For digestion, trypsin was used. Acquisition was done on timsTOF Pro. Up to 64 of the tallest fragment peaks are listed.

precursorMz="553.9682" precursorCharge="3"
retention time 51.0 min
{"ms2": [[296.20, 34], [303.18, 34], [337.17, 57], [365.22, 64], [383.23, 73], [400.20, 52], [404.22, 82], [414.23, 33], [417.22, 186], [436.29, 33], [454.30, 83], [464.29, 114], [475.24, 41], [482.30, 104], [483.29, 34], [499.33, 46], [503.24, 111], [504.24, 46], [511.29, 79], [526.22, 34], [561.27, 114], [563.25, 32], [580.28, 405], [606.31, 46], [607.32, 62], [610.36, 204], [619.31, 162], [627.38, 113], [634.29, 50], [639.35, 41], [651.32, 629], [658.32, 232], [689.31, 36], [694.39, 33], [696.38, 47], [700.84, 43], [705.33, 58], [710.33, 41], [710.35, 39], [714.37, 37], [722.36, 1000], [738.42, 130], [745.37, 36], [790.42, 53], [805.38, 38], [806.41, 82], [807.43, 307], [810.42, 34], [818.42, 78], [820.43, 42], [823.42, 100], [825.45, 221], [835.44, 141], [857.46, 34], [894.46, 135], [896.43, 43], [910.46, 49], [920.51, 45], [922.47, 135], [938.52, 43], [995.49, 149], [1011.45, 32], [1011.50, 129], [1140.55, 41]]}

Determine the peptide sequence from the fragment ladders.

The precursor, m/z 553.9682 with charge state 3+, has neutral mass 1658.883 Da.

The y series is read from the C-terminus and starts from water plus a proton (19.018):
y2 303.18: +284.16 = maybe Q + R; order not shown
y3 417.22: +114.04 = N
y4 580.28: +163.06 = Y
y5 651.32: +71.04 = A
y6 722.36: +71.04 = A
y7 835.44: +113.08 = L/I
y8 922.47: +87.03 = S
What is left from the last y ion to MH+: 737.42 = an unread stretch

The b ladder begins at 1.007 (a proton) and is read from the N-terminus:
b ion 296.20: +295.19 = an unread stretch
b ion 383.23: +87.03 = S
b ion 482.30: +99.07 = V
b ion 610.36: +128.06 = Q
b ion 738.42: +128.06 = Q
b ion 825.45: +87.03 = S
b ion 938.52: +113.07 = L/I

From these steps alone: (295.19 Da)SVQQSLAAYN(284.16 Da). L stands for leucine or isoleucine, which have the same mass.

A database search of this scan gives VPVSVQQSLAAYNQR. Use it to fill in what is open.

295.19 = VPV (calculated 295.190)
284.16 = QR (calculated 284.160)
Its calculated mass is 1658.874 Da, and the precursor gives 1658.883.

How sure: high, 99%
Explained peaks: 296.20 = b3, 303.18 = y2, 365.22 = b4-H2O, 383.23 = b4, 400.20 = y3-NH3, 414.23 = VSVQ internal, 417.22 = y3, 454.30 = a5, 464.29 = b5-H2O, 482.30 = b5, 511.29 = PVSVQ internal, 563.25 = y4-NH3, 580.28 = y4, 610.36 = b6, 634.29 = y5-NH3, 639.35 = PVSVQQ internal, 651.32 = y5, 705.33 = y6-NH3, 722.36 = y6, 738.42 = b7, 807.43 = b8-H2O, 825.45 = b8, 835.44 = y7, 920.51 = b9-H2O, 922.47 = y8, 938.52 = b9